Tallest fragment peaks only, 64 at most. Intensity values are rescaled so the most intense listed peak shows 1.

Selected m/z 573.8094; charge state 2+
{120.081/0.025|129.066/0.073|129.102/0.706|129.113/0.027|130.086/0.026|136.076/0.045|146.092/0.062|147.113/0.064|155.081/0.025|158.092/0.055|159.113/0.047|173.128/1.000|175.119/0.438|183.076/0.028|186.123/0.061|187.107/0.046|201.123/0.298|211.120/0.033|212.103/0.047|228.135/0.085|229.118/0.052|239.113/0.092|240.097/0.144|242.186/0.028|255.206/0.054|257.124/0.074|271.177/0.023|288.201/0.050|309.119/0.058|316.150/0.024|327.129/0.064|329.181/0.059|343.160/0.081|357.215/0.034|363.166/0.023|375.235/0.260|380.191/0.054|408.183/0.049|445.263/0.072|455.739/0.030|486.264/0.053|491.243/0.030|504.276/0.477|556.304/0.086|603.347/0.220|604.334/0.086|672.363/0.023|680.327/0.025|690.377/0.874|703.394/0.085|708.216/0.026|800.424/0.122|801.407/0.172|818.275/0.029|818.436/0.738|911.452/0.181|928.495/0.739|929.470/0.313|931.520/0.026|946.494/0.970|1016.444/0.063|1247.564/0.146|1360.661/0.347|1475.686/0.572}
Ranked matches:
- TVQQSVESIR (very high, 99%)
Mods: none
Theoretical neutral mass: 1145.6041 Da
Error: +0.2 ppm
Bond coverage: 8 of 9
Source protein: Aminopeptidase (410769, A0A7M7R8B2)
Protein positions: 837-846
Observed mass: 1145.604 Da
Order not shown by the fragments: T1-V2
Ion assignments: imm. R at 129.113; y1-NH3 at 158.092; internal SV-CO at 159.113; a2 at 173.128; y1 at 175.119; internal SV at 187.107; b2 at 201.123; internal VQ at 228.135; internal VE at 229.118; internal QQ at 257.124; y2-NH3 at 271.177; y2 at 288.201; internal SVE at 316.150; b3 at 329.181; y3 at 375.235; y4-H2O at 486.264; y4 at 504.276; y5 at 603.347; y6-H2O at 672.363; y6 at 690.377; y7-H2O at 800.424; y7-NH3 at 801.407; y7 at 818.436; y8-NH3 at 929.470; y8 at 946.494

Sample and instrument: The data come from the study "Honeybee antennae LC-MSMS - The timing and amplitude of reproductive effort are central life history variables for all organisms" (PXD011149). Sample organism: Apis mellifera. Enzyme used for proteolysis: trypsin. The mass spectrometer used for acquisition was Q Exactive.